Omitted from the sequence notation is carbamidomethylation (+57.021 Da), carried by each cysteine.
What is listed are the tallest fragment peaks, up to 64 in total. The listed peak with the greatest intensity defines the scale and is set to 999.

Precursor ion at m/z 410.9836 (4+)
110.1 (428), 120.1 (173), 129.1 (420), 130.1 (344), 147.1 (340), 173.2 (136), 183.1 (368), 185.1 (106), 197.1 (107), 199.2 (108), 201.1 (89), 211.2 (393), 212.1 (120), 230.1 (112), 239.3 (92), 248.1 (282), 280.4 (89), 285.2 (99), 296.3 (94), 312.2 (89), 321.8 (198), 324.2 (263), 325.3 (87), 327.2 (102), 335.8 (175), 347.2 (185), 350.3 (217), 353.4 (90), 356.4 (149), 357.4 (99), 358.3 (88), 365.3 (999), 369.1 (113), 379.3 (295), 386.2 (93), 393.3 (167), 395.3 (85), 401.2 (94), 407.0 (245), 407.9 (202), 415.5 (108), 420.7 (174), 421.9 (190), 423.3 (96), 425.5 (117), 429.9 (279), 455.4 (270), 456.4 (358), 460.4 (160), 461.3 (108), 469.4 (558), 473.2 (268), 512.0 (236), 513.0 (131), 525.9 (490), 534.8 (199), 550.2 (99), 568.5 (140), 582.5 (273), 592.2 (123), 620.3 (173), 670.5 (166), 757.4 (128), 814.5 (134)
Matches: {"ISGGRDFHTPIIVTK": "secure, 99%"}
Modified residues: none
Precursor mass error: +0.4 ppm
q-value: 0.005
Residues the ladder does not order: I1-S2, G3-H8
Marked peaks:
110.1	imm(H)
120.1	imm(F)
129.1	y1-H2O
147.1	y1
173.2	a2
183.1	b2-H2O
201.1	b2
230.1	a3 or y2-H2O
248.1	y2
347.2	y3
386.2	y7²⁺
460.4	y4
525.9	b10-H2O²⁺
534.8	b10²⁺
670.5	y6

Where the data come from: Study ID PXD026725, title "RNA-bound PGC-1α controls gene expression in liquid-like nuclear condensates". This one is from Mus musculus. Protease used: trypsin. Fragment masses are of low resolution, good to about 0.5 m/z.